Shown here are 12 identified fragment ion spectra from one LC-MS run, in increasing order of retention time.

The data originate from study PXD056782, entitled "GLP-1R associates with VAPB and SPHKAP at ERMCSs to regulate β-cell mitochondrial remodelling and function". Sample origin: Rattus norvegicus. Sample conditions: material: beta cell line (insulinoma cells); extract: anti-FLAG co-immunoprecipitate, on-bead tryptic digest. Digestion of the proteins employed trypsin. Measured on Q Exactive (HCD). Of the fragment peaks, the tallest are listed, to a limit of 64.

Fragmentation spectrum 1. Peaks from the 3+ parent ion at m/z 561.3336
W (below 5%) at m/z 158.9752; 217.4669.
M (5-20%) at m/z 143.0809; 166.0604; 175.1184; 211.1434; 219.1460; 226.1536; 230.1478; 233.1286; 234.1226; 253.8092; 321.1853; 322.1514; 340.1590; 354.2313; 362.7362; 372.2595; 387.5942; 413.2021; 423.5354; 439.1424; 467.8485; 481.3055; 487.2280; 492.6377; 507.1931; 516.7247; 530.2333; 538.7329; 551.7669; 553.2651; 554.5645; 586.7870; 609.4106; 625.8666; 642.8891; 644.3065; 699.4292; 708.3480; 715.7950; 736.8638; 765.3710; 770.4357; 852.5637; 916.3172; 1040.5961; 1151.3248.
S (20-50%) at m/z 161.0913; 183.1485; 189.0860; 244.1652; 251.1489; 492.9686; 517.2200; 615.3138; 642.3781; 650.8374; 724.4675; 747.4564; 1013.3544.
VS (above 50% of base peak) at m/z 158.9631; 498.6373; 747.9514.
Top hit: STPLSDTKKPAALKPK
Probability: 0.90
Modified residues: none | Precursor error: +0.9 ppm | Cleavages seen: 6 of 15 | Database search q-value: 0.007 | Species: Rattus norvegicus | Measured neutral mass: 1680.979 Da
Fragment assignments:
| m/z | ion |
|---|---|
| 161.0913 | a_2+ |
| 189.0860 | b_2+ |
| 226.1536 | y_2-H2O+ |
| 244.1652 | y_2+ |
| 362.7362 | y_7++ |
| 372.2595 | y_3+ |
| 413.2021 | PLSD internal |
| 498.6373 | y_14+++ |
| 642.3781 | y_12++ |
| 724.4675 | y_7+ |
| 747.4564 | y_14++ |
| 747.9514 | y_14++ isotope |
| 852.5637 | y_8+ |

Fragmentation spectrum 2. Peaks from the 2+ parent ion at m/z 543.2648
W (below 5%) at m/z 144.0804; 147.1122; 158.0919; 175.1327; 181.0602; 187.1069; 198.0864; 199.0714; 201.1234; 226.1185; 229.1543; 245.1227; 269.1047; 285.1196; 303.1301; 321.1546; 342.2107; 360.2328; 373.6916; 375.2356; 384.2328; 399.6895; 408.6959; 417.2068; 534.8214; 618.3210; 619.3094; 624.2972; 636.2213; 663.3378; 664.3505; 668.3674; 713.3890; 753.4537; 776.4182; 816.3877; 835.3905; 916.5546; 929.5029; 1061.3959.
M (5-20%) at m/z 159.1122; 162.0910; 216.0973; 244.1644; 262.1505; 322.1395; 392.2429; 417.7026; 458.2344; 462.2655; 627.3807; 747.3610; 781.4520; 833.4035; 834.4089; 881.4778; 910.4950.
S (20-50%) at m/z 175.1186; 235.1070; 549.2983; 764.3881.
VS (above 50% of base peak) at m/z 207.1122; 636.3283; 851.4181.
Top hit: SFSQSSSLSR
Probability: 0.99
Modified residues: none | Precursor error: +0.1 ppm | Cleavages seen: 8 of 9 | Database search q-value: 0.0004 | Species: Rattus norvegicus | Measured neutral mass: 1084.515 Da
Fragment assignments:
| m/z | ion |
|---|---|
| 158.0919 | y_1-NH3+ |
| 175.1186 | y_1+ |
| 198.0864 | SQ-H2O internal |
| 201.1234 | SL internal |
| 207.1122 | a_2+ |
| 216.0973 | SQ internal |
| 235.1070 | b_2+ |
| 245.1227 | y_2-NH3+ |
| 262.1505 | y_2+ |
| 285.1196 | SQS-H2O internal |
| 303.1301 | SQS internal |
| 322.1395 | b_3+ |
| 373.6916 | y_7-H2O++ |
| 375.2356 | y_3+ |
| 417.2068 | y_8-H2O++ |
| 417.7026 | y_8-NH3++ |
| 462.2655 | y_4+ |
| 549.2983 | y_5+ |
| 618.3210 | y_6-H2O+ |
| 619.3094 | y_6-NH3+ |
| 636.3283 | y_6+ |
| 747.3610 | y_7-NH3+ |
| 764.3881 | y_7+ |
| 833.4035 | y_8-H2O+ |
| 851.4181 | y_8+ |

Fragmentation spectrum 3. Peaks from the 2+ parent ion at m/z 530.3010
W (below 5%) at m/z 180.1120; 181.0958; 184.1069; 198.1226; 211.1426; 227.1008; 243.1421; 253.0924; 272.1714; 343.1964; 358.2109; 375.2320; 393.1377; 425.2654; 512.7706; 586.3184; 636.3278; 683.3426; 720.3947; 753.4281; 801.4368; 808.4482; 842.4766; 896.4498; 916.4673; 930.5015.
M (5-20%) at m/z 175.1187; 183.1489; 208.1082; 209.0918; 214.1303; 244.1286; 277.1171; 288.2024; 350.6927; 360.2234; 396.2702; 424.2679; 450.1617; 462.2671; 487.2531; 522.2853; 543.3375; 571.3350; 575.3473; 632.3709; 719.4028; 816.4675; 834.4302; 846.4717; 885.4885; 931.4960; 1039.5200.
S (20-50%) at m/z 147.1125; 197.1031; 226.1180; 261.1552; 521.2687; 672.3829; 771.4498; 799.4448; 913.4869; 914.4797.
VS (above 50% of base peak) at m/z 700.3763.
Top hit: GRPIFEVNK
Probability: 0.99
Modified residues: none | Precursor error: +0.2 ppm | Cleavages seen: 6 of 8 | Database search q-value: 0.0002 | Measured neutral mass: 1058.587 Da
Fragment assignments:
| m/z | ion |
|---|---|
| 147.1125 | y_1+ |
| 183.1489 | PI-CO internal |
| 197.1031 | b_2-NH3+ |
| 211.1426 | PI internal |
| 214.1303 | b_2+ |
| 244.1286 | y_2-NH3+ |
| 261.1552 | y_2+ |
| 277.1171 | FE internal |
| 343.1964 | y_3-NH3+ |
| 350.6927 | b_6++ |
| 358.2109 | PIF internal |
| 360.2234 | y_3+ |
| 396.2702 | a_4+ |
| 424.2679 | b_4+ |
| 487.2531 | PIFE internal |
| 543.3375 | a_5+ |
| 571.3350 | b_5+ |
| 586.3184 | PIFEV internal |
| 636.3278 | y_5+ |
| 672.3829 | a_6+ |
| 700.3763 | b_6+ |
| 771.4498 | a_7+ |
| 799.4448 | b_7+ |
| 846.4717 | y_7+ |
| 885.4885 | a_8+ |
| 913.4869 | b_8+ |
Likely also present: QPDSGISSIR, 2+, precursor 530.28. Ions: y_1+ 175.1187, b_2+ 226.1180, y_2+ 288.2024, y_3+ 375.2320, y_4+ 462.2671, y_5+ 575.3473, y_6+ 632.3709, y_7+ 719.4028, y_8+ 834.4302

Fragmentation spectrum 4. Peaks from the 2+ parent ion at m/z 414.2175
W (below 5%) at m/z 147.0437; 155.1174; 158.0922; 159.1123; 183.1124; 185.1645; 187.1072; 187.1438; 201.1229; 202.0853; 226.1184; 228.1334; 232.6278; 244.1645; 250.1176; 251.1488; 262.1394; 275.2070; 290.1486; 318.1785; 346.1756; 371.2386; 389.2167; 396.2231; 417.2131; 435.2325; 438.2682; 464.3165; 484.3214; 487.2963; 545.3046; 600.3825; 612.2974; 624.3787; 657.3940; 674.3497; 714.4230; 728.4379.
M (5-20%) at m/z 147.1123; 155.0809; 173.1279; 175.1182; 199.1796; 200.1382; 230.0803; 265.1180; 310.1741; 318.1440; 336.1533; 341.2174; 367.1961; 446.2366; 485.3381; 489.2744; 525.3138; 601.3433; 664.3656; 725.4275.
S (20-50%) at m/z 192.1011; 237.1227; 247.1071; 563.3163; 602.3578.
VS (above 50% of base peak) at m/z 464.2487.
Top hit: YTVPGYK
Probability: 0.99
Modified residues: none | Precursor error: -2.5 ppm | Cleavages seen: 6 of 6 | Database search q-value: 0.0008 | Species: Rattus norvegicus | Measured neutral mass: 826.420 Da
Fragment assignments:
| m/z | ion |
|---|---|
| 147.1123 | y_1+ |
| 155.0809 | PG internal |
| 173.1279 | TV-CO internal |
| 183.1124 | TV-H2O internal |
| 201.1229 | TV internal |
| 232.6278 | y_4++ |
| 237.1227 | a_2+ |
| 247.1071 | b_2-H2O+ |
| 265.1180 | b_2+ |
| 310.1741 | y_2+ |
| 318.1440 | PGY internal |
| 346.1756 | b_3-H2O+ |
| 367.1961 | y_3+ |
| 417.2131 | VPGY internal |
| 446.2366 | y_4-H2O+ |
| 464.2487 | y_4+ |
| 563.3163 | y_5+ |
| 664.3656 | y_6+ |

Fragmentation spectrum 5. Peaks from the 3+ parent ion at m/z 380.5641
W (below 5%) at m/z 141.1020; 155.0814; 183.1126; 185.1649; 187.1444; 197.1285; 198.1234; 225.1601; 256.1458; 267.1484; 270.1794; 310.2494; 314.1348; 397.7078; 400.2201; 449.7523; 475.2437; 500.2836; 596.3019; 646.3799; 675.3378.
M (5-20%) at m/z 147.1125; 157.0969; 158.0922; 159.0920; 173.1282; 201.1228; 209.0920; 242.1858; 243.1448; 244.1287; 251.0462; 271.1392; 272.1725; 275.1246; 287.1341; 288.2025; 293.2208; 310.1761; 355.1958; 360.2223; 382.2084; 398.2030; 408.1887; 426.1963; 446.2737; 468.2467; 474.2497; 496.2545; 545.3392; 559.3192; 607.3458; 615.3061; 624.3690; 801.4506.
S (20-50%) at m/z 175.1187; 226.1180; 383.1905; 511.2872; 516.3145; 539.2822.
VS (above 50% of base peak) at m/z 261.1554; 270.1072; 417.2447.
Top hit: LKPGDLVGVNK
Probability: 0.99
Modified residues: none | Precursor error: -0.5 ppm | Cleavages seen: 8 of 10 | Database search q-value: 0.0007 | Species: Rattus norvegicus | Measured neutral mass: 1138.670 Da
Fragment assignments:
| m/z | ion |
|---|---|
| 147.1125 | y_1+ |
| 225.1601 | b_2-NH3+ |
| 242.1858 | b_2+ |
| 243.1448 | y_2-H2O+ |
| 244.1287 | y_2-NH3+ |
| 256.1458 | b_5++ |
| 261.1554 | y_2+ |
| 270.1072 | PGD internal |
| 270.1794 | LVG internal |
| 271.1392 | GVN internal |
| 360.2223 | y_3+ |
| 383.1905 | PGDL internal |
| 398.2030 | KPGD internal |
| 400.2201 | y_4-NH3+ |
| 417.2447 | y_4+ |
| 449.7523 | y_9++ |
| 511.2872 | b_5+ |
| 516.3145 | y_5+ |
| 539.2822 | PGDLVG internal |
| 607.3458 | b_6-NH3+ |
| 624.3690 | b_6+ |
| 801.4506 | y_8+ |

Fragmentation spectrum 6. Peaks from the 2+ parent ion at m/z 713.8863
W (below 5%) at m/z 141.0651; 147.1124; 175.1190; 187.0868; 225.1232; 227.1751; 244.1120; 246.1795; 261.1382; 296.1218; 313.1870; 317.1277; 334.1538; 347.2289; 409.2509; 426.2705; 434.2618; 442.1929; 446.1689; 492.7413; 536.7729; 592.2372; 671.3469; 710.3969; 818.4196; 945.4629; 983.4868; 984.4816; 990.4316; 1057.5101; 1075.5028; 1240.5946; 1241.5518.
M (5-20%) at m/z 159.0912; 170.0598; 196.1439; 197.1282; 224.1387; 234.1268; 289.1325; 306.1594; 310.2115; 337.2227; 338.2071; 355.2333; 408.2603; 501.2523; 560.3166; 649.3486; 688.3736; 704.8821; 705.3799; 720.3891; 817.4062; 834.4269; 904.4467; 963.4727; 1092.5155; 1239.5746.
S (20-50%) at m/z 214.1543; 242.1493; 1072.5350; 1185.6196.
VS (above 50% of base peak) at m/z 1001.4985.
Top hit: QLIAPSEQGGALSR
Probability: 0.99
Modified residues: none | Precursor error: +0.3 ppm | Cleavages seen: 7 of 13 | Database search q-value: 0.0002 | Species: Rattus norvegicus | Measured neutral mass: 1425.758 Da
Fragment assignments:
| m/z | ion |
|---|---|
| 175.1190 | y_1+ |
| 214.1543 | a_2+ |
| 224.1387 | b_2-H2O+ |
| 225.1232 | b_2-NH3+ |
| 227.1751 | LI internal |
| 242.1493 | b_2+ |
| 337.2227 | b_3-H2O+ |
| 338.2071 | b_3-NH3+ |
| 355.2333 | b_3+ |
| 408.2603 | b_4-H2O+ |
| 426.2705 | b_4+ |
| 442.1929 | PSEQ internal |
| 492.7413 | y_10-NH3++ |
| 501.2523 | y_10++ |
| 536.7729 | y_11++ |
| 560.3166 | y_6+ |
| 671.3469 | y_7-NH3+ |
| 688.3736 | y_7+ |
| 704.8821 | precursor-H2O++ |
| 705.3799 | precursor-H2O++ isotope |
| 904.4467 | y_9+ |
| 983.4868 | y_10-H2O+ |
| 984.4816 | y_10-NH3+ |
| 1001.4985 | y_10+ |
| 1072.5350 | y_11+ |
| 1185.6196 | y_12+ |
Likely also present: WFEENASQSTVK, 2+, precursor 713.34. Ions: y_1+ 147.1124, y_2+ 246.1795, b_2+ 334.1538, y_3+ 347.2289, y_4+ 434.2618, b_4+ 592.2372, y_6+ 649.3486, y_7+ 720.3891, y_8+ 834.4269, y_9+ 963.4727, y_10+ 1092.5155, y_11+ 1239.5746

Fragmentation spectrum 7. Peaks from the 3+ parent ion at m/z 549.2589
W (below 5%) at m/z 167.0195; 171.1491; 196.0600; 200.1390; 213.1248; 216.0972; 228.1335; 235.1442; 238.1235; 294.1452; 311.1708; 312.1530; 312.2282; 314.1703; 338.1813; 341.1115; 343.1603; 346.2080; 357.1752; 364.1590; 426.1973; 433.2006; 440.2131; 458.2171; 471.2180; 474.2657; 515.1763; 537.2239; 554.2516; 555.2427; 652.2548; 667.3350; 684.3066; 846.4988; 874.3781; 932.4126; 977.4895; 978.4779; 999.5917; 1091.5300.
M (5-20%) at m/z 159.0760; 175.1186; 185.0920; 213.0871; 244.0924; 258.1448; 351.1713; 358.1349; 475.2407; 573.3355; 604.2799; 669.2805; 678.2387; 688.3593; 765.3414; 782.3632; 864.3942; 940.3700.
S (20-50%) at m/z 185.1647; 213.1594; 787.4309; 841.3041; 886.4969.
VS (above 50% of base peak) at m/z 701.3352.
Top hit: DPVNENLYPEHYR
Probability: 0.99
Modified residues: none | Precursor error: +1.0 ppm | Cleavages seen: 11 of 12 | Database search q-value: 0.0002 | Species: Rattus norvegicus | Measured neutral mass: 1644.755 Da
Fragment assignments:
| m/z | ion |
|---|---|
| 175.1186 | y_1+ |
| 185.0920 | a_2+ |
| 200.1390 | NL-CO internal |
| 213.0871 | b_2+ |
| 216.0972 | NE-CO internal |
| 228.1335 | NL internal |
| 238.1235 | y_3++ |
| 244.0924 | NE internal |
| 294.1452 | b_3-H2O+ |
| 311.1708 | PVN internal |
| 312.1530 | b_3+ |
| 338.1813 | y_2+ |
| 343.1603 | VNE internal |
| 351.1713 | y_5++ |
| 357.1752 | ENL internal |
| 358.1349 | NEN internal |
| 364.1590 | PEH internal |
| 426.1973 | b_4+ |
| 440.2131 | PVNE internal |
| 458.2171 | y_3-NH3+ |
| 471.2180 | NENL internal |
| 475.2407 | y_3+ |
| 537.2239 | b_5-H2O+ |
| 554.2516 | PVNEN internal |
| 555.2427 | b_5+ |
| 604.2799 | y_4+ |
| 652.2548 | b_6-NH3+ |
| 667.3350 | PVNENL internal |
| 669.2805 | b_6+ |
| 684.3066 | y_5-NH3+ |
| 701.3352 | y_5+ |
| 765.3414 | b_7-NH3+ |
| 782.3632 | b_7+ |
| 864.3942 | y_6+ |
| 977.4895 | y_7+ |
| 1091.5300 | y_8+ |
Likely also present: VLVVDVQAQK, 2+, precursor 549.83. Ions: b_2+ 213.1594, b_3+ 312.2282, y_3+ 346.2080, y_4+ 474.2657, y_5+ 573.3355, y_6+ 688.3593, y_7+ 787.4309, y_8+ 886.4969

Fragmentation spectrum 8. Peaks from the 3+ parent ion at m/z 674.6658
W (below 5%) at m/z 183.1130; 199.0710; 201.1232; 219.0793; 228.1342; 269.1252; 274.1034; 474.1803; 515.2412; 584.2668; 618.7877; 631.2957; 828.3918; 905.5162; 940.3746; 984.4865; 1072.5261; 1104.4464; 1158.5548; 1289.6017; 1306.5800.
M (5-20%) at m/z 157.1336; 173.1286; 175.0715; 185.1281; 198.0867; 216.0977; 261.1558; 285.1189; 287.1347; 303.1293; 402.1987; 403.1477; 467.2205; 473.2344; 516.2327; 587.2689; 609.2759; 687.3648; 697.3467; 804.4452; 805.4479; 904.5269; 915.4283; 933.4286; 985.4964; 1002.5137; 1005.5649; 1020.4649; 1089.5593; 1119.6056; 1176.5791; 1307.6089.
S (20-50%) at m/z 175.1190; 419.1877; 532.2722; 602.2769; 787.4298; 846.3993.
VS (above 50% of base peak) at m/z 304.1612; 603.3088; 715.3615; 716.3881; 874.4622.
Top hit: KASDAEIMSSQSALALDER
Probability: 0.99
Modified residues: none | Precursor error: +1.0 ppm | Cleavages seen: 15 of 18 | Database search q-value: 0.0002 | Species: Rattus norvegicus | Measured neutral mass: 2020.976 Da
Fragment assignments:
| m/z | ion |
|---|---|
| 157.1336 | AL-CO internal |
| 175.0715 | SS internal |
| 175.1190 | y_1+ |
| 183.1130 | b_2-NH3+ |
| 185.1281 | AL internal |
| 198.0867 | SQ-H2O internal |
| 216.0977 | SQ internal |
| 219.0793 | MS internal |
| 274.1034 | ASD internal |
| 285.1189 | SSQ-H2O internal |
| 287.1347 | y_2-NH3+ |
| 303.1293 | SSQ internal |
| 304.1612 | y_2+ |
| 402.1987 | b_4+ |
| 403.1477 | SDAE internal |
| 419.1877 | y_3+ |
| 467.2205 | b_9++ |
| 473.2344 | b_5+ |
| 515.2412 | y_4-NH3+ |
| 532.2722 | y_4+ |
| 584.2668 | b_6-H2O+ |
| 602.2769 | b_6+ |
| 603.3088 | y_5+ |
| 609.2759 | b_12-H2O++ |
| 687.3648 | a_7+ |
| 697.3467 | b_7-H2O+ |
| 715.3615 | b_7+ |
| 716.3881 | y_6+ |
| 787.4298 | y_7+ |
| 828.3918 | b_8-H2O+ |
| 846.3993 | b_8+ |
| 874.4622 | y_8+ |
| 915.4283 | b_9-H2O+ |
| 933.4286 | b_9+ |
| 985.4964 | y_9-NH3+ |
| 1002.5137 | y_9+ |
| 1020.4649 | b_10+ |
| 1072.5261 | y_10-NH3+ |
| 1089.5593 | y_10+ |
| 1176.5791 | y_11+ |
| 1289.6017 | y_12-H2O+ |

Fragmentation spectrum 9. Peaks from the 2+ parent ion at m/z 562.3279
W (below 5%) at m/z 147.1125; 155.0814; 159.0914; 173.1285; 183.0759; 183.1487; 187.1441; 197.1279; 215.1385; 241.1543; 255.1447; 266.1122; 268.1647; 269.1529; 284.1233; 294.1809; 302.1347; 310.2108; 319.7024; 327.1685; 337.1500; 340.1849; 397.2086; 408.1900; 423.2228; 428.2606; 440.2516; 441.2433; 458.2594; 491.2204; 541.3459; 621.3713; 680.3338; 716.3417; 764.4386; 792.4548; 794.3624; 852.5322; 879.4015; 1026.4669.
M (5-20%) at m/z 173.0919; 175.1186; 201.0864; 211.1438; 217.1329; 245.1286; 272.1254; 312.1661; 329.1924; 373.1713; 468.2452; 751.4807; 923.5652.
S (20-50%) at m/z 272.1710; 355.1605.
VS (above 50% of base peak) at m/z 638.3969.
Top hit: AEATIPLVPGR
Probability: 0.95
Modified residues: none | Precursor error: +1.4 ppm | Cleavages seen: 8 of 10 | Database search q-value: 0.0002 | Species: Rattus norvegicus | Measured neutral mass: 1122.641 Da
Fragment assignments:
| m/z | ion |
|---|---|
| 155.0814 | PG internal |
| 173.0919 | a_2+ |
| 175.1186 | y_1+ |
| 183.0759 | b_2-H2O+ |
| 183.1487 | IP-CO internal |
| 187.1441 | TI-CO internal |
| 197.1279 | VP internal |
| 201.0864 | b_2+ |
| 211.1438 | IP internal |
| 215.1385 | TI internal |
| 272.1254 | b_3+ |
| 284.1233 | EAT-H2O internal |
| 302.1347 | EAT internal |
| 310.2108 | PLV internal |
| 312.1661 | y_3-NH3+ |
| 319.7024 | y_6++ |
| 329.1924 | y_3+ |
| 355.1605 | b_4-H2O+ |
| 373.1713 | b_4+ |
| 428.2606 | y_4+ |
| 468.2452 | b_5-H2O+ |
| 541.3459 | y_5+ |
| 621.3713 | y_6-NH3+ |
| 638.3969 | y_6+ |
| 751.4807 | y_7+ |
| 852.5322 | y_8+ |
| 923.5652 | y_9+ |

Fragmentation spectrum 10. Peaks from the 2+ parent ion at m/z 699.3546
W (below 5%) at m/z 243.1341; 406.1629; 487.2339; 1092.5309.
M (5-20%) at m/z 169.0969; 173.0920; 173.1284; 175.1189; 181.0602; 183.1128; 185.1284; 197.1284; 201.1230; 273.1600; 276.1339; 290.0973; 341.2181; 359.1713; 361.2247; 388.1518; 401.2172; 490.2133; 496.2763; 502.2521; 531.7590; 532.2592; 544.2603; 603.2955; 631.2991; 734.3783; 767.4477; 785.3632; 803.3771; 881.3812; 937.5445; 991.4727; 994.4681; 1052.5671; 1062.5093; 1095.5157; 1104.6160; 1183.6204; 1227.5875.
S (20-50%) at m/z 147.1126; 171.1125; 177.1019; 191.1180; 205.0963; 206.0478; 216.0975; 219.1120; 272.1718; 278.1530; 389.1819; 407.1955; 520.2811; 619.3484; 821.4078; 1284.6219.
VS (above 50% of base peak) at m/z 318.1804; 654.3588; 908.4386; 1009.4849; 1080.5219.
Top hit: LGFATSSDVIEMK
Probability: 0.99
Modified residues: none | Precursor error: +2.7 ppm | Cleavages seen: 12 of 12 | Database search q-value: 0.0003 | Measured neutral mass: 1396.695 Da
Fragment assignments:
| m/z | ion |
|---|---|
| 147.1126 | y_1+ |
| 171.1125 | b_2+ |
| 173.0920 | AT internal |
| 177.1019 | GF-CO internal |
| 191.1180 | FA-CO internal |
| 205.0963 | GF internal |
| 219.1120 | FA internal |
| 243.1341 | IE internal |
| 276.1339 | GFA internal |
| 278.1530 | y_2+ |
| 290.0973 | SSD internal |
| 318.1804 | b_3+ |
| 389.1819 | y_3-H2O+ |
| 407.1955 | y_3+ |
| 520.2811 | y_4+ |
| 531.7590 | y_10-H2O++ |
| 532.2592 | y_10-H2O++ isotope |
| 619.3484 | y_5+ |
| 734.3783 | y_6+ |
| 821.4078 | y_7+ |
| 908.4386 | y_8+ |
| 991.4727 | y_9-H2O+ |
| 1009.4849 | y_9+ |
| 1062.5093 | y_10-H2O+ |
| 1080.5219 | y_10+ |
| 1227.5875 | y_11+ |
| 1284.6219 | y_12+ |
Likely also present: SQMDGLIPGVEPR, 2+, precursor 699.86. Ions: y_1+ 175.1189, b_2+ 216.0975, y_2+ 272.1718, y_3+ 401.2172, y_6+ 654.3588, y_9+ 937.5445, y_10+ 1052.5671, y_11+ 1183.6204

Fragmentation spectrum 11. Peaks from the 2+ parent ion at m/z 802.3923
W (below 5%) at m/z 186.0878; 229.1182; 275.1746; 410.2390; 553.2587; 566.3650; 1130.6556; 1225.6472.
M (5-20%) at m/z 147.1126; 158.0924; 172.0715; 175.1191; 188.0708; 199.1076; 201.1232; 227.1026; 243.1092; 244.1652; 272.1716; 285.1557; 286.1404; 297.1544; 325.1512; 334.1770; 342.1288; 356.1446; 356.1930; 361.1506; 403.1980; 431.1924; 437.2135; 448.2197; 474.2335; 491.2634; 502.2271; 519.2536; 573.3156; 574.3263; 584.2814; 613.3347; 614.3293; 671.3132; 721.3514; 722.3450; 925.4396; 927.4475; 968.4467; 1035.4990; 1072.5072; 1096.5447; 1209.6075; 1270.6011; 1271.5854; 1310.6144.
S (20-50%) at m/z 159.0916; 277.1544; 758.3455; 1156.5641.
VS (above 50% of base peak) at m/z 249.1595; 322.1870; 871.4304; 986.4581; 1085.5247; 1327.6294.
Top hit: YLGNAVDLSSFDFR
Probability: 0.99
Modified residues: none | Precursor error: +1.4 ppm | Cleavages seen: 12 of 13 | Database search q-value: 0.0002 | Measured neutral mass: 1602.770 Da
Fragment assignments:
| m/z | ion |
|---|---|
| 158.0924 | y_1-NH3+ |
| 172.0715 | GN internal |
| 175.1191 | y_1+ |
| 186.0878 | NA internal |
| 201.1232 | LS internal |
| 229.1182 | DL internal |
| 243.1092 | GNA internal |
| 249.1595 | a_2+ |
| 277.1544 | b_2+ |
| 285.1557 | LGN internal |
| 286.1404 | AVD internal |
| 322.1870 | y_2+ |
| 334.1770 | b_3+ |
| 356.1930 | LGNA internal |
| 431.1924 | b_4-NH3+ |
| 437.2135 | y_3+ |
| 448.2197 | b_4+ |
| 491.2634 | a_5+ |
| 502.2271 | b_5-NH3+ |
| 519.2536 | b_5+ |
| 584.2814 | y_4+ |
| 671.3132 | y_5+ |
| 758.3455 | y_6+ |
| 871.4304 | y_7+ |
| 968.4467 | y_8-H2O+ |
| 986.4581 | y_8+ |
| 1085.5247 | y_9+ |
| 1156.5641 | y_10+ |
| 1270.6011 | y_11+ |
| 1327.6294 | y_12+ |

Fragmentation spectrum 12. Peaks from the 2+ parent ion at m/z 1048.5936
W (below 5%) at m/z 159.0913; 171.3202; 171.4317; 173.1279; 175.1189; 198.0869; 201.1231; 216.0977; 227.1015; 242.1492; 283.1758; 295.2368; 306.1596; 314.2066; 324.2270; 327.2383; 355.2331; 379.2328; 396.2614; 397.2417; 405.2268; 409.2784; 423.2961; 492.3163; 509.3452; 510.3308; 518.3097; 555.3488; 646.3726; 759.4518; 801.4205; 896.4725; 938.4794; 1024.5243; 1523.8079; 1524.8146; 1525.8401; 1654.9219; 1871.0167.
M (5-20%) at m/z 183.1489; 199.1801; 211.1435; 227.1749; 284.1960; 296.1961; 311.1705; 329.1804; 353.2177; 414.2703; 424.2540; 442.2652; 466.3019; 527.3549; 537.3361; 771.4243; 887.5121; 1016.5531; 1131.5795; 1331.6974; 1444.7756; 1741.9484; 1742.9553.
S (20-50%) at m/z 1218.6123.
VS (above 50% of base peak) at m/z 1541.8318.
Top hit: LLGASLPLLSDEQLQLVMR
Probability: 0.99
Modified residues: none | Precursor error: +0.7 ppm | Cleavages seen: 17 of 18 | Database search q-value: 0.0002 | Species: Rattus norvegicus | Measured neutral mass: 2095.173 Da
Fragment assignments:
| m/z | ion |
|---|---|
| 173.1279 | SL-CO internal |
| 175.1189 | y_1+ |
| 183.1489 | LP-CO internal |
| 198.0869 | GAS-H2O internal |
| 199.1801 | a_2+ |
| 201.1231 | SL internal |
| 211.1435 | LP internal |
| 216.0977 | GAS internal |
| 227.1749 | b_2+ |
| 242.1492 | QL internal |
| 284.1960 | b_3+ |
| 296.1961 | LLS-H2O internal |
| 306.1596 | y_2+ |
| 314.2066 | LLS internal |
| 324.2270 | LPL internal |
| 327.2383 | a_4+ |
| 329.1804 | LGAS internal |
| 355.2331 | b_4+ |
| 405.2268 | y_3+ |
| 414.2703 | a_5+ |
| 424.2540 | b_5-H2O+ |
| 442.2652 | b_5+ |
| 518.3097 | y_4+ |
| 527.3549 | a_6+ |
| 537.3361 | b_6-H2O+ |
| 555.3488 | b_6+ |
| 646.3726 | y_5+ |
| 759.4518 | y_6+ |
| 771.4243 | y_13++ |
| 887.5121 | y_7+ |
| 1016.5531 | y_8+ |
| 1131.5795 | y_9+ |
| 1218.6123 | y_10+ |
| 1331.6974 | y_11+ |
| 1444.7756 | y_12+ |
| 1524.8146 | y_13-NH3+ |
| 1541.8318 | y_13+ |
| 1654.9219 | y_14+ |
| 1741.9484 | y_15+ |
| 1742.9553 | y_15+ isotope |